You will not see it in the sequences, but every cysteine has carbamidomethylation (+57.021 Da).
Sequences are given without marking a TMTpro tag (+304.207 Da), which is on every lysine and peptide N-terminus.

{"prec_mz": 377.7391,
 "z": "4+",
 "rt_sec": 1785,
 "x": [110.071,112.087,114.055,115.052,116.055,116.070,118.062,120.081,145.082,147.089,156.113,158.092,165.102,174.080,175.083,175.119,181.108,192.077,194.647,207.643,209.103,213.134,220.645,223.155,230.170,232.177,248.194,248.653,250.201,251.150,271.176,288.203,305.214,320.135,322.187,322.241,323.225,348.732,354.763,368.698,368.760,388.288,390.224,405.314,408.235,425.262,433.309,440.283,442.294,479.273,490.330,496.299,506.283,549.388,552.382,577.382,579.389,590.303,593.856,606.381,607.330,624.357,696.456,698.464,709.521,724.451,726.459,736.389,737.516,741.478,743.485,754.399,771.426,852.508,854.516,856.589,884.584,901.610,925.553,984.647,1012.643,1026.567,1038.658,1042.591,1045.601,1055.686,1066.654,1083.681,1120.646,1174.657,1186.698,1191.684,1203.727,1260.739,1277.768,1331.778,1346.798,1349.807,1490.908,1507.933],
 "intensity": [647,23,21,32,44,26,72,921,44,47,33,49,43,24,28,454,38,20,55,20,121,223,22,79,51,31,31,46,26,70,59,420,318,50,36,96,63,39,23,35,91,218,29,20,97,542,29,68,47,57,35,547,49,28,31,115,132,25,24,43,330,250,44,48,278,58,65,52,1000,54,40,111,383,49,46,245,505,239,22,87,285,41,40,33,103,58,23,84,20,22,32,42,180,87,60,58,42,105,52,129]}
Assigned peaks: 737.52 = b1, 120.08 = imm(F), 110.07 = imm(H), 496.30 = y4, 425.26 = y3, 884.58 = b2, 175.12 = y1, 288.20 = y2, 771.43 = y6, 607.33 = y5-NH3, 305.21 = cleaved tag, 1012.64 = b3, 709.52 = a1, 624.36 = y5, 856.59 = a2, 213.13 = y3^2, 1507.93 = p, 209.10 = AH internal, 754.40 = y6-NH3, 408.24 = y3-NH3, 984.65 = a3, 1083.68 = b4, 223.16 = HI-CO internal, 251.15 = HI internal, 271.18 = y2-NH3, 1055.69 = a4, 479.27 = y4-NH3, 158.09 = y1-NH3, 248.65 = y4^2, 181.11 = AH-CO internal, 322.19 = AHI internal, 112.09 = imm(R-NH3), 1066.65 = b4-NH3
Top hit: KFQAHIR 99%
Molecular formula: C57[13C]14H116N16[15N]4O15
Mass error: -0.5 ppm
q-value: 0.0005
Neutral mass: 1506.927 Da

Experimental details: The sample material stems from Rattus norvegicus. Recorded for this sample: material: hippocampus; time: aged (70 weeks old at start); tmt mix: ethanol gavage and water gavage rats; fraction: 19. Proteins were cut into peptides with trypsin. Instrument = Q Exactive HF.